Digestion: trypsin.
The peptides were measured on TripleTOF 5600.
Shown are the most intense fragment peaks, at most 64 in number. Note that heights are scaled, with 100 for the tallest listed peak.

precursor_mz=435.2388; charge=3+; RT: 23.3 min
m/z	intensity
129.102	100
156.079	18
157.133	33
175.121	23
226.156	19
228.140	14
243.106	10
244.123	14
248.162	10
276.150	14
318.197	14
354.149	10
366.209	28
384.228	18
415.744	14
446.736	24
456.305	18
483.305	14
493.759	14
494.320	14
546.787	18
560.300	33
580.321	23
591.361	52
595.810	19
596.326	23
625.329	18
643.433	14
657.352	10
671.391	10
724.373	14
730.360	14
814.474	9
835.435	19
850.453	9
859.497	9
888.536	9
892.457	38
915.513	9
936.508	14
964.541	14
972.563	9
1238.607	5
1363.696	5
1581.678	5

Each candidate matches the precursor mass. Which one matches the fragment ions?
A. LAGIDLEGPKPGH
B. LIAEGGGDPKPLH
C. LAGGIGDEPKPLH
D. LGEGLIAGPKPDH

C

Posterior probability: 99%
Assigned peaks:
ion	m/z
y1	156.079
a2	157.133
y3	366.209
y8^2	446.736
y4	494.320
y11^2	560.300
y5	591.361
y12^2	595.810
y7	835.435
y8	892.457